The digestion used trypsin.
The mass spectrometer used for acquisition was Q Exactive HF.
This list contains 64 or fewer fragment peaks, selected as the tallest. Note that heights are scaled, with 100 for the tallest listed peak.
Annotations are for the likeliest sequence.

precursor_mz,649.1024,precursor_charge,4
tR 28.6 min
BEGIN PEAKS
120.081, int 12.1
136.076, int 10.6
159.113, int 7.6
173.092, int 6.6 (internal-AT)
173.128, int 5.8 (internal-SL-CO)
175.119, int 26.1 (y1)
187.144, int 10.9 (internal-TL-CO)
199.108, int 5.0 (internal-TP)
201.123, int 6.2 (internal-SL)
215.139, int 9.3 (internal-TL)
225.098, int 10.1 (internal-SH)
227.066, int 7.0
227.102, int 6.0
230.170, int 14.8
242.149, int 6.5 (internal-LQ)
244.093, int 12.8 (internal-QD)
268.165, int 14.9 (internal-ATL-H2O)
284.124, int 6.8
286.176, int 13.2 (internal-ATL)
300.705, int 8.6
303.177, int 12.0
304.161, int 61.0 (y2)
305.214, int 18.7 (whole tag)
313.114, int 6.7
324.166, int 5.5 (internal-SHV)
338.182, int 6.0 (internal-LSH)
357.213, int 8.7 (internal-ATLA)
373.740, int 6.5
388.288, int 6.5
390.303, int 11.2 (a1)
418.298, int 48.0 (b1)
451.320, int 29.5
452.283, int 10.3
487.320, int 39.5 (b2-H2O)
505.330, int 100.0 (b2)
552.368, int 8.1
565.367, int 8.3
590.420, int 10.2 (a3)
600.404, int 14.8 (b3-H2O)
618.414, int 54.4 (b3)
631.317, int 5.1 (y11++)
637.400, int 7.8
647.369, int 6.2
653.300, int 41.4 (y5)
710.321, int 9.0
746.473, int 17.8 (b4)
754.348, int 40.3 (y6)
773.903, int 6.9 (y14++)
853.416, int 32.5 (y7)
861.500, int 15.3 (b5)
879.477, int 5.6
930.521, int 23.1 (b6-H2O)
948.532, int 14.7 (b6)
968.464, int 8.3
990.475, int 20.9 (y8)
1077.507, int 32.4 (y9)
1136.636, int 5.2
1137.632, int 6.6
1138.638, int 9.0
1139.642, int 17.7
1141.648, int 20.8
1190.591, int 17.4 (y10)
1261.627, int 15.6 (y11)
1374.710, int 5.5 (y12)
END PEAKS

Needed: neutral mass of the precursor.
2592.380 Da; that is (m/z − 1.00728) times 4.

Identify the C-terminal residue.
R (arginine).

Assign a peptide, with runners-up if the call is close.
1. (+304.21)-LSLQDSVATLALSHVTPHDER (0.99)

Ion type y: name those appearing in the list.
y1, y2, y5, y6, y7, y8, y9, y10, y11, y12 and y14.

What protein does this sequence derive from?
Cell surface glycoprotein MUC18 (Mcam, Q8R2Y2), residues 94 to 114.

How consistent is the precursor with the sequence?
Theory gives m/z 649.1031; the error is then -1.0 ppm.